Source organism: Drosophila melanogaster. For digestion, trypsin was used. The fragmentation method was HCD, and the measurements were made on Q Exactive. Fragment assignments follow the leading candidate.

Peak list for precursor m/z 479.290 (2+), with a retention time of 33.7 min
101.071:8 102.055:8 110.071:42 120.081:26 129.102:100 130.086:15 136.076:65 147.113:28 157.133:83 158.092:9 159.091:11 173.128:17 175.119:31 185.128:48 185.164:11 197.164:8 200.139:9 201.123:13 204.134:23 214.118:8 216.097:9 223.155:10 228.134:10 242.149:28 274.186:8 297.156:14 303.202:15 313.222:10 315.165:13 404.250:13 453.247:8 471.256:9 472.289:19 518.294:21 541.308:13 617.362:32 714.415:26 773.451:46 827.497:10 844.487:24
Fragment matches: y1-H2O 129.102; a2 157.133; b2 185.128; y8 773.451; y6 617.362; y1 147.113; b3 242.149; y9 844.487; y2 204.134; y5 518.294; int TV-CO 173.128; y1-NH3 130.086; y3 303.202; int VNT-H2O 297.156; int TV 201.123; y4 404.250; int VNT 315.165; int AGV 228.134; int NT 216.097; int VN 214.118
Best hit: LAGVVNTVGK
Confidence: confident
Modifications: none; Elemental formula: C42H76N12O13; Bonds covered: 9 of 9; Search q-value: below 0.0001; Organism: Drosophila melanogaster